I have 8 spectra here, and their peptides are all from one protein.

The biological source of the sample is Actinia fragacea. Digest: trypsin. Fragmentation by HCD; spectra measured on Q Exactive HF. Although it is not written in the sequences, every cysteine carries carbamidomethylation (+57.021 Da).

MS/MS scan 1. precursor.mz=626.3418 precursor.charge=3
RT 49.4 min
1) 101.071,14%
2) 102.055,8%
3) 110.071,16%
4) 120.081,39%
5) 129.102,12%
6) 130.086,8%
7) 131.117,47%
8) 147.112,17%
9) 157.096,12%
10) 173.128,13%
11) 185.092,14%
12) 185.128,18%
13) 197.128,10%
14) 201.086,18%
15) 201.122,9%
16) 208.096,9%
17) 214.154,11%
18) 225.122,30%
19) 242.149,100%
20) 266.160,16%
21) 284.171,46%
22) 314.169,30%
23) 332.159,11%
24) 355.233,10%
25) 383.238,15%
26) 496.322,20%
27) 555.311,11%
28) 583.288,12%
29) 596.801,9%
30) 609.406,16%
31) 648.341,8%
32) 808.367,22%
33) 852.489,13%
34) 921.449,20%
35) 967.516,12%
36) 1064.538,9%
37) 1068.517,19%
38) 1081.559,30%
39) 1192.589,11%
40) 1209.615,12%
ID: LQIAELQNDNEILVHK
Reliability: very strong
Interpreted peaks:
147.112 y1 +K
284.171 y2 +H
383.238 y3 +V
496.322 y4 +L
609.406 y5 +I
852.489 y7 +NE
967.516 y8 +D
1081.559 y9 +N
1209.615 y10 +Q
242.149 b2 +LQ
355.233 b3 +I
555.311 b5 +AE
129.102 y1-H2O
130.086 y1-NH3
266.160 y2-H2O
1064.538 y9-NH3
1192.589 y10-NH3
596.801 y10-NH3 2+
225.122 b2-NH3
214.154 a2
185.128 int(IA)
201.086 int(AE)
314.169 int(IAE)
101.071 immonium Q
102.055 immonium E
110.071 immonium H
Likely also present: SPFLCICEVK, charge 2, m/z 626.81; its peaks: b2 185.092, b3 332.159, y6 808.367, y7 921.449, y8 1068.517

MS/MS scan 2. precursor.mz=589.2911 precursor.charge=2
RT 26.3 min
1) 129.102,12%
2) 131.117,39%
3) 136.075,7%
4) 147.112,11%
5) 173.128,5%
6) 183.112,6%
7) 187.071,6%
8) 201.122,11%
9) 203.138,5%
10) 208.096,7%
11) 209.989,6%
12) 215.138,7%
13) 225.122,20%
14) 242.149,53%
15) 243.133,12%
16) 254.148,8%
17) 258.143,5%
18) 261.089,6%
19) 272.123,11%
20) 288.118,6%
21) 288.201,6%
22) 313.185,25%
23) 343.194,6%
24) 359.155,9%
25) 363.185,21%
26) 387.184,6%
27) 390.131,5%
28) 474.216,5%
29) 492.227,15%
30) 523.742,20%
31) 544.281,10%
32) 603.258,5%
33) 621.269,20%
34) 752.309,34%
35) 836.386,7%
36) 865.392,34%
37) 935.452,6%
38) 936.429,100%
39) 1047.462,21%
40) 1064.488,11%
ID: IQALMEESEK
Reliability: very strong
Interpreted peaks:
147.112 y1 +K
363.185 y3 +SE
492.227 y4 +E
621.269 y5 +E
752.309 y6 +M
865.392 y7 +L
936.429 y8 +A
1064.488 y9 +Q
242.149 b2 +IQ
313.185 b3 +A
129.102 y1-H2O
258.143 y2-H2O
474.216 y4-H2O
603.258 y5-H2O
1047.462 y9-NH3
523.742 y9-H2O 2+
225.122 b2-NH3
261.089 int(ME)
390.131 int(MEE)

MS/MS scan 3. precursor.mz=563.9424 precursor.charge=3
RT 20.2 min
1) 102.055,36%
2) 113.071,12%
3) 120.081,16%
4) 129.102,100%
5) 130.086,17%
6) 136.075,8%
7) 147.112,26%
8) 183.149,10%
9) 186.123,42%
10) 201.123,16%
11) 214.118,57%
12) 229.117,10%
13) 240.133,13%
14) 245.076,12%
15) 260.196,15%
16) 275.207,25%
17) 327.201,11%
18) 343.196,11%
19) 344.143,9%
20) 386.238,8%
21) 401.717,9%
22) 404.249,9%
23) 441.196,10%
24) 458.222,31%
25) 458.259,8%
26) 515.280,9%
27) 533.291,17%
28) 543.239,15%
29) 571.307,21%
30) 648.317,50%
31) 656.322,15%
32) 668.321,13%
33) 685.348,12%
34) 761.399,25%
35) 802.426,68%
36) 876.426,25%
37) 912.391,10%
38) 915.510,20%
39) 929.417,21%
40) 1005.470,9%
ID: KVDDLNEDLDEEKK
Reliability: very strong
Interpreted peaks:
147.112 y1 +K
275.207 y2 +K
404.249 y3 +E
533.291 y4 +E
648.317 y5 +D
761.399 y6 +L
876.426 y7 +D
1005.470 y8 +E
343.196 b3 +KVD
458.222 b4 +D
571.307 b5 +L
685.348 b6 +N
929.417 b8 +ED
129.102 y1-H2O
130.086 y1-NH3
386.238 y3-H2O
515.280 y4-H2O
441.196 b4-NH3
668.321 b6-NH3
912.391 b8-NH3
201.123 int(DL-CO)
229.117 int(DL)
245.076 int(ED)
344.143 int(DDL)
102.055 immonium E

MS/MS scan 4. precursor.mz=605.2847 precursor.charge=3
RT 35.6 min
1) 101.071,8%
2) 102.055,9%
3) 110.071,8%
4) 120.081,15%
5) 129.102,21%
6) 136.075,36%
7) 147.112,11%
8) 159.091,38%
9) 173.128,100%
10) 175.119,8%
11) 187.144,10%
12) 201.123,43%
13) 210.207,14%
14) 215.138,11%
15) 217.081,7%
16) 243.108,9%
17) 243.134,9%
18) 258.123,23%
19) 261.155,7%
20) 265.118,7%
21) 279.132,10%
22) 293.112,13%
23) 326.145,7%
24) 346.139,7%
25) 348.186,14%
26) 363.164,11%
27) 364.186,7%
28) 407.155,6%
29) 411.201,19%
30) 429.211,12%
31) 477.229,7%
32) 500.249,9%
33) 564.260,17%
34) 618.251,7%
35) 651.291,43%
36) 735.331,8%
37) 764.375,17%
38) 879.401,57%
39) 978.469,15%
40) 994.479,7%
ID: SIYENQTVDLSSESNK
Reliability: very strong
Interpreted peaks:
147.112 y1 +K
261.155 y2 +N
348.186 y3 +S
477.229 y4 +E
564.260 y5 +S
651.291 y6 +S
326.145 y6 2+
764.375 y7 +L
879.401 y8 +D
978.469 y9 +V
201.123 b2 +SI
364.186 b3 +Y
735.331 b6 +ENQ
129.102 y1-H2O
173.128 a2
217.081 int(SE)
243.108 int(NQ)
265.118 int(YE-CO)
293.112 int(YE)
407.155 int(YEN)
101.071 immonium Q
102.055 immonium E
136.075 immonium Y

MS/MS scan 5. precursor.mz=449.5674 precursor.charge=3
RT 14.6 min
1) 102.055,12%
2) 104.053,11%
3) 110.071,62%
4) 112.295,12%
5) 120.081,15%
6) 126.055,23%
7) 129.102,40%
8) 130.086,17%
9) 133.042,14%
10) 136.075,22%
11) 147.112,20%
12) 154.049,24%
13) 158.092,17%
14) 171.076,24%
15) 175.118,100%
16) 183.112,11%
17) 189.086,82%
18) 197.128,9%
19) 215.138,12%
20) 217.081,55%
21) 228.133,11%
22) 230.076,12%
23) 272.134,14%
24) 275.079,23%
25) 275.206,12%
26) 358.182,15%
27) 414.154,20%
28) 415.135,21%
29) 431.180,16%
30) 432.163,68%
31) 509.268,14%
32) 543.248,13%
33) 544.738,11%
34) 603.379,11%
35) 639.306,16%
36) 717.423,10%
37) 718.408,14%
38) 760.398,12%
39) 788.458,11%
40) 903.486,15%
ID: SELNDANNTLKK
Reliability: very strong
Interpreted peaks:
147.112 y1 +K
275.206 y2 +K
603.379 y5 +NTL
717.423 y6 +N
788.458 y7 +A
903.486 y8 +D
509.268 y9 2+ +N
217.081 b2 +SE
129.102 y1-H2O
130.086 y1-NH3
189.086 a2
102.055 immonium E

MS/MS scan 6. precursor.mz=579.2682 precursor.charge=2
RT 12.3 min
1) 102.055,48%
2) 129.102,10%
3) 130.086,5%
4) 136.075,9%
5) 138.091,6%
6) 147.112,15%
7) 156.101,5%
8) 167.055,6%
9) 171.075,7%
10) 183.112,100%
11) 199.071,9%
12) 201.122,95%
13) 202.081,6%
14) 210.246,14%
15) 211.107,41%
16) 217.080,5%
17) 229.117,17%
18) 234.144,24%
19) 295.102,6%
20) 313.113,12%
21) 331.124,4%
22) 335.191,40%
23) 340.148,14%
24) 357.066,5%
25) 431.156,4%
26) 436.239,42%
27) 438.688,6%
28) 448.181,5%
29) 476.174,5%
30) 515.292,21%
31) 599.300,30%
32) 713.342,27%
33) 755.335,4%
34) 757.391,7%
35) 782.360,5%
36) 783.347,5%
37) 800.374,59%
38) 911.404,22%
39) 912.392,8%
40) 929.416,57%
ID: EVESNYTTSK
Reliability: very strong
Interpreted peaks:
147.112 y1 +K
234.144 y2 +S
335.191 y3 +T
436.239 y4 +T
599.300 y5 +Y
713.342 y6 +N
800.374 y7 +S
929.416 y8 +E
229.117 b2 +EV
129.102 y1-H2O
130.086 y1-NH3
782.360 y7-H2O
783.347 y7-NH3
911.404 y8-H2O
912.392 y8-NH3
211.107 b2-H2O
340.148 b3-H2O
102.055 a1
201.122 a2
199.071 int(ES-H2O)
202.081 int(SN)
217.080 int(ES)
313.113 int(ESN-H2O)
331.124 int(ESN)
136.075 immonium Y

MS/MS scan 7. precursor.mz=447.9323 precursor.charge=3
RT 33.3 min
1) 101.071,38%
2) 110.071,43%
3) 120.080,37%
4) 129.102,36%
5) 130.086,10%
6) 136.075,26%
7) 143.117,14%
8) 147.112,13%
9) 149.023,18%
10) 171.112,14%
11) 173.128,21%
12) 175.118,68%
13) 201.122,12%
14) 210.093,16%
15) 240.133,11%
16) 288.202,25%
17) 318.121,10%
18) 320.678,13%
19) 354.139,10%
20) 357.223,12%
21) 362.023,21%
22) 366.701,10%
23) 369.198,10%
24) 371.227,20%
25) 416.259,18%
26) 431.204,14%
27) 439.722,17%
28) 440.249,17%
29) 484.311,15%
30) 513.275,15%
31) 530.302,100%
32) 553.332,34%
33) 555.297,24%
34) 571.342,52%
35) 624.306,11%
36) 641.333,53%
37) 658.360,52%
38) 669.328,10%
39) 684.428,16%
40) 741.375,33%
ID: KEILSLQNQLR
Reliability: very strong
Interpreted peaks:
175.118 y1 +R
288.202 y2 +L
416.259 y3 +Q
530.302 y4 +N
658.360 y5 +Q
371.227 b3 +KEI
484.311 b4 +L
571.342 b5 +S
684.428 b6 +L
513.275 y4-NH3
641.333 y5-NH3
240.133 b2-H2O
553.332 b5-H2O
173.128 int(LS-CO)
201.122 int(LS)
101.071 immonium Q

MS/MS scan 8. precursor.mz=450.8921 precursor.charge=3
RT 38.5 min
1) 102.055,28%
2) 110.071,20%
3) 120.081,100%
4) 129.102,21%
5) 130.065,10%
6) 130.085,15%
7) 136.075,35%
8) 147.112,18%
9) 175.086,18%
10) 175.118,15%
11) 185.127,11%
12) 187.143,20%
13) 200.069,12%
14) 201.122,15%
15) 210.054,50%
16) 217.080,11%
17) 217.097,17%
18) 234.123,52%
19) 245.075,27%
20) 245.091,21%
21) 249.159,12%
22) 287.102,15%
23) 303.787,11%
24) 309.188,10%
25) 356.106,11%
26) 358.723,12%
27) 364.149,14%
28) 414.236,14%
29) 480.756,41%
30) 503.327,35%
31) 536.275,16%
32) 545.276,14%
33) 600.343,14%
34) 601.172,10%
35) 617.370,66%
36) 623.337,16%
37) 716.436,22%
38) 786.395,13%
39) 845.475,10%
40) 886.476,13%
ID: NFEDEVNSLRK
Reliability: very strong
Interpreted peaks:
147.112 y1 +K
503.327 y4 +SLR
617.370 y5 +N
309.188 y5 2+
716.436 y6 +V
358.723 y6 2+
845.475 y7 +E
480.756 y8 2+ +D
545.276 y9 2+ +E
129.102 y1-H2O
130.085 y1-NH3
600.343 y5-NH3
414.236 y7-H2O 2+
536.275 y9-H2O 2+
245.091 b2-NH3
234.123 a2
201.122 int(SL)
217.080 int(ED-CO)
245.075 int(ED)
102.055 immonium E
120.081 immonium F

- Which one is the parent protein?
  GRIP and coiled-coil domain-containing protein 2-like (LOC116301995, A0A6P8IJG5, Actinia tenebrosa).